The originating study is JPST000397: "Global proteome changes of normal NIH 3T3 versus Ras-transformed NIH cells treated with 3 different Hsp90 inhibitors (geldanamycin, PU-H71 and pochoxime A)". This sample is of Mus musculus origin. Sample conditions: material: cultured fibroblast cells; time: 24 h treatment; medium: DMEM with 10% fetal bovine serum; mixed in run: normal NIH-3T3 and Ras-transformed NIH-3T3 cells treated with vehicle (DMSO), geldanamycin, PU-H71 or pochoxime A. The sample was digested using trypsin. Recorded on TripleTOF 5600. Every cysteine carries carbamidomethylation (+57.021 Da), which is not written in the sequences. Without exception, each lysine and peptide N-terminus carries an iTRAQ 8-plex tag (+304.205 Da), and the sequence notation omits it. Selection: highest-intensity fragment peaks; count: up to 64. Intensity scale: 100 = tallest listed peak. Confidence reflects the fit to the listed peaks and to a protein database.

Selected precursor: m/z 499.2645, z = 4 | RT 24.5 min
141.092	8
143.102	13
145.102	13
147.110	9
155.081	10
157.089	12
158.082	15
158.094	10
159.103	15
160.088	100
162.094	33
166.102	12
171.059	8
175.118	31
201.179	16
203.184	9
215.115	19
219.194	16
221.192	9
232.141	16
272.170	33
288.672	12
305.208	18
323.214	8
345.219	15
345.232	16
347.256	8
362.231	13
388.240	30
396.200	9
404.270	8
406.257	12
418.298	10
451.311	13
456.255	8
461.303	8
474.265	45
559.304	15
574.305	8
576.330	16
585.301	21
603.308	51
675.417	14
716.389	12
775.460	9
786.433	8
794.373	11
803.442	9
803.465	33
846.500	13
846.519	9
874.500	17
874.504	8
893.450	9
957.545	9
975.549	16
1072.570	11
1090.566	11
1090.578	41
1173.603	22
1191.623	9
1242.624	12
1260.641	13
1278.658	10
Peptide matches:
1) RDVQATDTSIEELGR, probability 0.99
PTMs: only the fixed ones
Chemical formula: C75[13C]7H140N25[15N]O31
Calculated monoisotopic mass: 1993.0383 Da
Precursor error: -4.7 ppm
Share of listed intensity explained: 44%
Protein match: Stomatin-like protein 2, mitochondrial (Stoml2, Q99JB2)
Position in protein: 335-349
Protein's organism: Mus musculus
Neutral mass: 1993.029 Da
Fragment assignments:
* 158.094 = y1-NH3
* 175.118 = y1
* 215.115 = y2-NH3
* 232.141 = y2
* 288.672 = b2++
* 345.219 = y3
* 456.255 = y4-H2O
* 474.265 = y4
* 559.304 = b2-NH3
* 576.330 = b2
* 585.301 = y5-H2O
* 603.308 = y5
* 675.417 = b3
* 716.389 = y6
* 786.433 = b4-NH3
* 803.465 = b4
* 874.504 = b5
* 957.545 = b6-H2O
* 975.549 = b6
* 1072.570 = b7-H2O
* 1090.578 = b7
* 1173.603 = b8-H2O
* 1191.623 = b8
* 1260.641 = b9-H2O
* 1278.658 = b9